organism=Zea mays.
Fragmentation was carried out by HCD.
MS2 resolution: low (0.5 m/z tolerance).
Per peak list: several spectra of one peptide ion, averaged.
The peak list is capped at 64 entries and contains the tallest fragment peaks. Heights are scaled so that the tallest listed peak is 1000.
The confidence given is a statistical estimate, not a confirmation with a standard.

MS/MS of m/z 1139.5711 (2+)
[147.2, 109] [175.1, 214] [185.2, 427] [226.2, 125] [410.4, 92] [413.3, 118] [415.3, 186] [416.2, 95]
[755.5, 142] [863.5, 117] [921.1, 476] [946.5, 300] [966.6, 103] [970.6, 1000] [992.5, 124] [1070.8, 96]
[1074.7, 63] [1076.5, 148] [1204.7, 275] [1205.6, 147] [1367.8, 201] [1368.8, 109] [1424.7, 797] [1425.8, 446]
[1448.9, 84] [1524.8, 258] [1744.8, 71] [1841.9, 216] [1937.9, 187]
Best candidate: LVGAPPGYVGYEEGGQLTESVR
Estimated confidence: 90%
Calculated mass: 2277.1277 Da | Explained intensity: 59% | Backbone bonds with an ion: 8 of 21 | Order not fixed by the main ion series: L1-A4, P6-Y8, G14-V21
What each peak is:
mz,ion
175.1,y(1)
185.2,a(2)
410.4,a(5)
755.5,b(8)
863.5,y(16)-H2O 2+
921.1,y(17) 2+
946.5,y(9)
1074.7,b(11)
1204.7,y(11)
1205.6,y(11) isotope
1367.8,y(12)
1368.8,y(12) isotope
1424.7,y(13)
1425.8,y(13) isotope
1937.9,y(18)